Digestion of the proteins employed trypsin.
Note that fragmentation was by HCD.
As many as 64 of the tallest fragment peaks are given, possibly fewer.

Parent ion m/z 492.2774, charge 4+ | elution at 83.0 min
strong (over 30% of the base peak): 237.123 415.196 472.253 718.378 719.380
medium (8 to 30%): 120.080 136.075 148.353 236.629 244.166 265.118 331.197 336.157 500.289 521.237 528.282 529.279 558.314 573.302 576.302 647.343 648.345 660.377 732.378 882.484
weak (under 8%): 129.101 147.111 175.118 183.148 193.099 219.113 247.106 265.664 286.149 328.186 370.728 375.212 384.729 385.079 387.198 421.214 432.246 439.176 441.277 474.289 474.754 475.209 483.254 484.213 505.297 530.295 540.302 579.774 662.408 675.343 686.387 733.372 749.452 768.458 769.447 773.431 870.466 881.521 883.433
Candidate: HLHGLPILQSPSLTPAER
Posterior probability: 0.99
Modifications: none
Calculated monoisotopic mass: 1965.0796 Da
Precursor error: +0.5 ppm
Share of listed intensity explained: 16%
Bond coverage: 10 of 17
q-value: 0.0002
Order taken from the database: H1-L5, P11-S12, P15-E17
Peak labels: y1 175.12, y4 2+ 236.63, y2-H2O 286.15, b6 2+ 328.19, b7 2+ 384.73, b8 2+ 441.28, y4 472.25, b9 2+ 505.30, b5-H2O 540.30, b5 558.31, y5 573.30, y6 686.39, b7 768.46, y8 870.47, b8 881.52